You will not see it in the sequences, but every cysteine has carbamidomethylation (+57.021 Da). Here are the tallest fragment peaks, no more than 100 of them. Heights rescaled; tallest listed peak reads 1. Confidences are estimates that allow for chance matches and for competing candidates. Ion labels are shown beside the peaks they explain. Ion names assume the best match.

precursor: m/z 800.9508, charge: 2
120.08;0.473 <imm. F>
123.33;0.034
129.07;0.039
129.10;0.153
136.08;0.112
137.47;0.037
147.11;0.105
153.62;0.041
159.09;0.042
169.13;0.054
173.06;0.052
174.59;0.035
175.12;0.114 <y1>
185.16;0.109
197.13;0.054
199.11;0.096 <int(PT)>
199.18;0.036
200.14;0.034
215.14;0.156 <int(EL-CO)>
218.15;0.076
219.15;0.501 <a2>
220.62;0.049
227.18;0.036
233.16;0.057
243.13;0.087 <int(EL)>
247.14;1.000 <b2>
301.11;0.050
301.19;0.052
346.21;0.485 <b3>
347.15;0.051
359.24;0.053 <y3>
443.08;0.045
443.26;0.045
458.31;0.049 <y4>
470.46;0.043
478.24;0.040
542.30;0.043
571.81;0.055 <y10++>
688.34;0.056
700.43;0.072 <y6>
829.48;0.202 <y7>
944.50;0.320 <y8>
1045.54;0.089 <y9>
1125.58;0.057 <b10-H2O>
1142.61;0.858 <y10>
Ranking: {"VFVIPTN[Deamidated]EELVIAR": "99%"}
Modified residues: deamidation on N7 | Formula: C74H121N17O22 | Precursor error: -0.1 ppm | Matched intensity: 75% | Bonds covered: 10 of 13 | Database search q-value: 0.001 | Order taken from the database: V1-F2, E9-L10, I12-A13

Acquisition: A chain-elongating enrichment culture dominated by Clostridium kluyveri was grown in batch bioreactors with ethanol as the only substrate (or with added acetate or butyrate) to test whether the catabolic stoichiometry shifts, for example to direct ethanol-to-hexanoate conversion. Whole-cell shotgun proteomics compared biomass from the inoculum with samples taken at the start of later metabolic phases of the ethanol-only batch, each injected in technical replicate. Recorded for this sample: organism: Clostridium kluyveri-dominated enrichment culture; material: cell pellet; medium: mineral medium. The proteins underwent trypsin digestion. Precursors were fragmented using HCD; instrument: Q Exactive.